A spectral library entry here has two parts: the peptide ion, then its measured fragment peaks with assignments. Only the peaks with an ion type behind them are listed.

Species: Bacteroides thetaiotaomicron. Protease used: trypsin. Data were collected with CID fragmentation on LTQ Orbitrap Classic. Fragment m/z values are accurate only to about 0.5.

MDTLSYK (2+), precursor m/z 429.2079
219.20=353 a2
247.06=1671 b2
348.12=331 b3
397.29=858 y3
420.32=10000 prec-H2O 2+
510.27=574 y4
611.42=4338 y5
612.44=241 y5 iso1
708.43=707 y6-H2O
726.42=4714 y6
727.54=274 y6 iso1
Probability correct: 99%

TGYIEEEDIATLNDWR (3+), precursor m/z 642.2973
322.12=1148 b3
361.31=5386 y2
362.41=671 y2 iso1
402.89=1573 y6 2+
435.30=849 b4
438.40=664 y7 2+
476.38=1156 y3
561.42=3120 b10 2+
573.38=706 y4-NH3
590.34=10000 y4
591.41=2156 y4 iso1
602.92=1742 b11-H2O 2+
608.00=682 y10-H2O 2+
612.06=3130 b11 2+
659.50=8043 b12-H2O 2+
668.49=1856 b12 2+
703.49=2163 y5
737.12=5051 y12-H2O 2+
774.17=7665 b14-H2O 2+
783.06=1123 b14 2+
793.48=3736 y13-H2O 2+
804.47=3722 y6
805.38=1621 y6 iso1
857.54=933 y7-H2O
874.93=1538 y14-H2O 2+
875.62=3915 y7
876.51=919 y7 iso1
903.62=1067 y15-H2O 2+
937.43=1690 b8
938.53=637 b8 iso1
1050.39=2465 b9
1051.49=895 b9 iso1
1121.41=1863 b10
1122.56=800 b10 iso1
1204.52=2081 b11-H2O
1205.62=609 b11-H2O iso1
Probability correct: 90%

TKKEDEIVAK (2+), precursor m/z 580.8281
212.23=485 b2-H2O
218.23=715 y2
230.18=1630 b2
317.34=306 y3
340.43=271 b3-H2O
358.31=369 b3
430.40=831 y4
431.25=229 y4 iso1
466.55=2263 y8 2+
469.43=351 b4-H2O
487.37=750 b4
530.54=1177 y9 2+
541.49=290 y5-H2O
559.29=4438 y5
560.42=719 y5 iso1
572.15=4084 prec-H2O 2+
602.40=2085 b5
603.46=526 b5 iso1
674.46=1273 y6
675.52=284 y6 iso1
714.42=268 b6-NH3
731.42=1026 b6
732.53=177 b6 iso1
785.50=804 y7-H2O
803.48=3835 y7
804.58=1163 y7 iso1
844.48=660 b7
845.62=357 b7 iso1
913.52=318 y8-H2O
925.62=224 b8-H2O
931.55=10000 y8
932.63=3743 y8 iso1
943.55=1971 b8
944.52=944 b8 iso1
1014.59=2106 b9
1015.70=884 b9 iso1
Probability correct: 99%